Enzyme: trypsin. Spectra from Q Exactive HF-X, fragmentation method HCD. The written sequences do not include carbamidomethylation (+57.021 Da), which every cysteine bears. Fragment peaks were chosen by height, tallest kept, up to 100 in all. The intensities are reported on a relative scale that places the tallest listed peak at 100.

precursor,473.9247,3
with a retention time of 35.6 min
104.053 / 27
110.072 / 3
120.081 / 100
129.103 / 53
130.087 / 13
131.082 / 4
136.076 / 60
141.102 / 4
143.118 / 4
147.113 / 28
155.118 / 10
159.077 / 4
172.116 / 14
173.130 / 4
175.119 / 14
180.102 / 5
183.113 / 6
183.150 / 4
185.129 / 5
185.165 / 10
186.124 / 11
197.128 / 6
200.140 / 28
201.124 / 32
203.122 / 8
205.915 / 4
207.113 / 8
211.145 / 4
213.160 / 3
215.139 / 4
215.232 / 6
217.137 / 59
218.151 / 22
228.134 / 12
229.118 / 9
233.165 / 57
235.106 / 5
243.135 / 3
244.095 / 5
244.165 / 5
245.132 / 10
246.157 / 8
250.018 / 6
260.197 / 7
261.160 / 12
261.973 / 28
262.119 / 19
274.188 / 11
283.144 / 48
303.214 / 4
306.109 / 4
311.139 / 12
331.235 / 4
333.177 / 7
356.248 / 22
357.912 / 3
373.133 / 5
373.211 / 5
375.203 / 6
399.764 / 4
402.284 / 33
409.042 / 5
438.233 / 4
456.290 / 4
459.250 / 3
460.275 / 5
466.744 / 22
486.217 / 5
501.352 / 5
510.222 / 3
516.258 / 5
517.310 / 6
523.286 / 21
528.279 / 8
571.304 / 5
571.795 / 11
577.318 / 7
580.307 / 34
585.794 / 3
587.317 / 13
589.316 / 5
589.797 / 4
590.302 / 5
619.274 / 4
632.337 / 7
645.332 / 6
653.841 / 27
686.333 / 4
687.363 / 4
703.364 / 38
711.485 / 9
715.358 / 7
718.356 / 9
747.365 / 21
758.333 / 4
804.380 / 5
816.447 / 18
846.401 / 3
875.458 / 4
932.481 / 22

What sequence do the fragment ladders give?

Precursor neutral mass is 1418.752 Da (m/z 473.9247, charge state 3+).

Take water plus a proton (19.018) as the start and read the y series from the C-terminus:
y1 147.113: +128.095 = K
y2 303.214: +156.101 = R
y3 402.284: +99.070 = V
y4 517.310: +115.026 = D
y5 632.337: +115.027 = D
y6 747.365: +115.028 = D
y7 875.458: +128.093 = K
y8 932.481: +57.023 = G
How far from the last y ion to MH+? 487.28 = a gap of unknown composition

We read the b series from the N-terminus, starting from a proton (1.007):
b2 261.160: +260.153 = a mass that would fit F + L/I
b3 375.203: +114.043 = N

The complement of y 932.481 lies 113.08 from b 375.203: L/I

These singly charged ions give only part of the sequence: {260.153}NLGKDDDVRK. L is written for L/I.

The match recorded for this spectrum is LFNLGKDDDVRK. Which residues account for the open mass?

- LF: calculated 260.152, observed 260.153
Peptide mass: 1418.752 Da (calculated).

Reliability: 0.99
Peak annotations: {"Imm-F": 120.081, "a2": 233.165, "y1-H2O": 129.103, "y10 2+": 580.307, "y3": 402.284, "y1": 147.113, "y11 2+": 653.841, "y8 2+": 466.744, "y8": 932.481, "y6": 747.365, "y9 2+": 523.286, "y1-NH3": 130.087, "b2": 261.160, "y10-NH3 2+": 571.795, "b5-NH3": 528.279, "y5": 632.337, "y11-NH3 2+": 645.332, "b3": 375.203, "y4": 517.310, "y10-H2O 2+": 571.304, "y7": 875.458, "y2": 303.214, "y7 2+": 438.233}